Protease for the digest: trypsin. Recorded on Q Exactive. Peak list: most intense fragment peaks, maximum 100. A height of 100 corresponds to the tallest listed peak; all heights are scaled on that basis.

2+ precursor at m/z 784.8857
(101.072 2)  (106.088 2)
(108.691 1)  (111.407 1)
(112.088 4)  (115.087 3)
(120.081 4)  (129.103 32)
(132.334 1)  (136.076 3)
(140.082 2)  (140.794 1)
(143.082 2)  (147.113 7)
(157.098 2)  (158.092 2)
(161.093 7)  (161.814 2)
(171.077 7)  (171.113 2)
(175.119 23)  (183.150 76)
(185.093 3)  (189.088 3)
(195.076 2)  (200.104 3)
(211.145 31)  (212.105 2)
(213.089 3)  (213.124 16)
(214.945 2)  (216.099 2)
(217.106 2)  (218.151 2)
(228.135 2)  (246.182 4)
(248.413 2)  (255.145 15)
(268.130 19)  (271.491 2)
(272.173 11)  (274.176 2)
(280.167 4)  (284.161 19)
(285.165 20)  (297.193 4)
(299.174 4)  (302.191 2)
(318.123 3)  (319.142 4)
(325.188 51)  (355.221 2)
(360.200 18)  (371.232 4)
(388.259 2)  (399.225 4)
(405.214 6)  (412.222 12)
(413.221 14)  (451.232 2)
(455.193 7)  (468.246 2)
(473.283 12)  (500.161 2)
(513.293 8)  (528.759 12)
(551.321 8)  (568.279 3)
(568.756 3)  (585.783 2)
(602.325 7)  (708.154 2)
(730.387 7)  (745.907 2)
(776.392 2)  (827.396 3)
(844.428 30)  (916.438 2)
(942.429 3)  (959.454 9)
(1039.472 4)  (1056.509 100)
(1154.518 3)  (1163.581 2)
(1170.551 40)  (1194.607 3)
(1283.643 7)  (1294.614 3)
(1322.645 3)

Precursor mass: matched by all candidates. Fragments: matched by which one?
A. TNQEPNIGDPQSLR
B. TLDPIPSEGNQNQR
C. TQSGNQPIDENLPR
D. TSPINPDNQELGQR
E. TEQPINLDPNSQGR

D
Tally of matched b and y ions: 2 for A, 1 for B, 2 for C, 14 for D and 2 for E.

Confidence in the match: 99%
Peaks accounted for: y1 (175.119) | y3 (360.200) | y4 (473.283) | y5 (602.325) | y6 (730.387) | y7 (844.428) | y8 (959.454) | y9 (1056.509) | y9++ (528.759) | y10 (1170.551) | y10++ (585.783) | y11 (1283.643) | b2 (189.088) | b4 (399.225) | y1-NH3 (158.092) | y2-H2O (285.165) | y7-NH3 (827.396) | y8-NH3 (942.429) | y9-NH3 (1039.472) | b2-H2O (171.077) | b3-H2O (268.130) | a2 (161.093) | a4 (371.232) | internal SP-CO (157.098) | internal LG (171.113) | internal PI-CO (183.150) | internal SP (185.093) | internal PI (211.145) | internal NP (212.105) | internal PD (213.089) | internal IN (228.135) | internal LGQ (299.174) | internal PIN (325.188) | internal SPIN (412.222) | internal PDNQ (455.193) | imm. Q (101.072) | imm. R-NH3 (112.088)